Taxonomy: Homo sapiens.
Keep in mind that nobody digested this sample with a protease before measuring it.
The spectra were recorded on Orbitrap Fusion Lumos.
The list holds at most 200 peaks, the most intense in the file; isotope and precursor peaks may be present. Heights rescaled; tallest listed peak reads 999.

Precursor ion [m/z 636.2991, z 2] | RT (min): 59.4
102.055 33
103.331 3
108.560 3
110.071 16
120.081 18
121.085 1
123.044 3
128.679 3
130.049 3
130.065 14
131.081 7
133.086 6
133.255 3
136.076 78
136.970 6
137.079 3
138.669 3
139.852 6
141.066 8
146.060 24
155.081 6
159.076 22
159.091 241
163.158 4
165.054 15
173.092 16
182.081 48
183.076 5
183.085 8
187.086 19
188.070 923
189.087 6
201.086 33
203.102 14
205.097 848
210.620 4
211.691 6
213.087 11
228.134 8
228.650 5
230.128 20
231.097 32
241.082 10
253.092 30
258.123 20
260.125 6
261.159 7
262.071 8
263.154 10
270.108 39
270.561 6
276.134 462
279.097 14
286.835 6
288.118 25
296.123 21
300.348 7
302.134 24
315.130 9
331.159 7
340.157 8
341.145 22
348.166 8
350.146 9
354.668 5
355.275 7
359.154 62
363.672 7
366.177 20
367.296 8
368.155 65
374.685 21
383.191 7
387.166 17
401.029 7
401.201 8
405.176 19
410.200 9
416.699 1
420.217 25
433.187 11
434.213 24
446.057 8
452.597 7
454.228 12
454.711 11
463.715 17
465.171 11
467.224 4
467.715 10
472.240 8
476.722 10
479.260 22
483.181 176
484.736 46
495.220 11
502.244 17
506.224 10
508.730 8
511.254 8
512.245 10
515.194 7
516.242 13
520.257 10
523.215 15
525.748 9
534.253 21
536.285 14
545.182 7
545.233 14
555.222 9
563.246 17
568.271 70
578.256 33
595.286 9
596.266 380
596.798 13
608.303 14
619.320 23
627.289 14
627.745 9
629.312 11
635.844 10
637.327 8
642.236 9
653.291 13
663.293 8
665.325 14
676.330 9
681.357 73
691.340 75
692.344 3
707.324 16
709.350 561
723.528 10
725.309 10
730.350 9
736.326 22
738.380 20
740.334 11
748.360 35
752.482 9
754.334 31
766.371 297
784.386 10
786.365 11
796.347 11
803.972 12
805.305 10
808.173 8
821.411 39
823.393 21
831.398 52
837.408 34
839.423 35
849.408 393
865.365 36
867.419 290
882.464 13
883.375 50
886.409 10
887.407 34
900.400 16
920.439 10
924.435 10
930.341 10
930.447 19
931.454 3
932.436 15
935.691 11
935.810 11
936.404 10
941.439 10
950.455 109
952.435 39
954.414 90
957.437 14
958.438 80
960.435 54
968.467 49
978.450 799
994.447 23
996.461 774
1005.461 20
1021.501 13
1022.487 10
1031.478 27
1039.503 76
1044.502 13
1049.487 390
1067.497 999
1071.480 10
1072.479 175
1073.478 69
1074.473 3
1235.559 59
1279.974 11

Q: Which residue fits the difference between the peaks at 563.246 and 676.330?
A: gap=113.084; residue=leucine or isoleucine (L/I); residue mass=113.084

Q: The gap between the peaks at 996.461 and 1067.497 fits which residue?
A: gap=71.036; residue=alanine (A); residue mass=71.037

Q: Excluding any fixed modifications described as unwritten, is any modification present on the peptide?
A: No, none to report.

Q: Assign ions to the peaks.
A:
- 205.097: y1 +W
- 276.134: y2 +A
- 405.176: y3 +E
- 506.224: y4 +T
- 563.246: y5 +G
- 676.330: y6 +L
- 231.097: b2 +TE
- 368.155: b3 +H
- 483.181: b4 +D
- 596.266: b5 +L
- 709.350: b6 +L
- 766.371: b7 +G
- 867.419: b8 +T
- 434.213: b8^2+
- 996.461: b9 +E
- 1067.497: b10 +A
- 534.253: b10^2+
- 187.086: y1-H2O
- 258.123: y2-H2O
- 387.166: y3-H2O
- 545.233: y5-H2O
- 512.245: y9-H2O^2+
- 213.087: b2-H2O
- 350.146: b3-H2O
- 465.171: b4-H2O
- 578.256: b5-H2O
- 691.340: b6-H2O
- 748.360: b7-H2O
- 374.685: b7-H2O^2+
- 849.408: b8-H2O
- 978.450: b9-H2O
- 1049.487: b10-H2O
- 203.102: a2
- 340.157: a3
- 568.271: a5
- 681.357: a6
- 738.380: a7
- 839.423: a8
- 968.467: a9
- 1039.503: a10
- 627.289: parent-H2O^2+
- 131.081: internal GT-CO
- 141.066: internal GT-H2O
- 159.076: internal GT
- 173.092: internal EA-CO
- 183.076: internal EA-H2O
- 201.086: internal EA
- 253.092: internal HD
- 270.108: internal GTE-H2O
- 288.118: internal GTE
- 302.134: internal TEA
- 359.154: internal GTEA
- 366.177: internal HDL
- 401.201: internal LGTE
- 479.260: internal HDLL
- 495.220: internal EHDL
- 102.055: Imm-E
- 110.071: Imm-H
- 159.091: Imm-W
- 692.344: b6-H2O 13C

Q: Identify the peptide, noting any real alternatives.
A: TEHDLLGTEAW (confidence 0.99)

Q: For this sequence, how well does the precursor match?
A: By calculation the m/z is 636.2988, which means an error of +0.5 ppm.

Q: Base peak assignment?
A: The ion observed at m/z 1067.497 is b10. It represents the first 10 residues (TEHDLLGTEA), charge 1+.

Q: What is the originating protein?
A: GPI-anchor transamidase component GPAA1 (GPAA1, O43292), residues 185 to 195.